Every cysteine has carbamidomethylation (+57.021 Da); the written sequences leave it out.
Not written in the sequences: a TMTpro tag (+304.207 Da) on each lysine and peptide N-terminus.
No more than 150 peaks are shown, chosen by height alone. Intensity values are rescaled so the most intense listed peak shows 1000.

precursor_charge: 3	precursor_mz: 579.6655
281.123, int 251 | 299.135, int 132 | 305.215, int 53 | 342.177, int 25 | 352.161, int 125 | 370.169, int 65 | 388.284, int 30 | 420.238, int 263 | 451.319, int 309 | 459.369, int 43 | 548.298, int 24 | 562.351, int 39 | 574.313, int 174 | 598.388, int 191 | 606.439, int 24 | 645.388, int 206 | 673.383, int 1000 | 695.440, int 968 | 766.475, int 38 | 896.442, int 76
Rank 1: DPGVPNSAPFK
Confidence in the match: almost certain, 99%
Modified residues: only the fixed ones
Theoretical neutral mass: 1735.9754 Da
Error: -0.4 ppm
Protein: Guanine nucleotide-binding protein-like 3 (GNL3, Q9BVP2)
Species: Homo sapiens
Order taken from the database: P2-G3, P5-S7
Peak identities:
- 281.12: PNS-H2O internal
- 299.14: PNS internal
- 305.22: tag ion
- 370.17: PNSA internal
- 420.24: b1
- 451.32: y1
- 574.31: b3
- 598.39: y2
- 645.39: a4
- 673.38: b4
- 695.44: y3
- 766.48: y4

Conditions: The sample was sourced from Homo sapiens. Sample details: run type: fraction series; extract: whole proteome (no phospho-enrichment); tmt channels: vehicle (DMSO) or ALK inhibitor (AL1), monoculture or coculture with fibroblasts, 4 replicates each; fraction: 15. Protease for the digest: trypsin. The spectra were recorded on Q Exactive.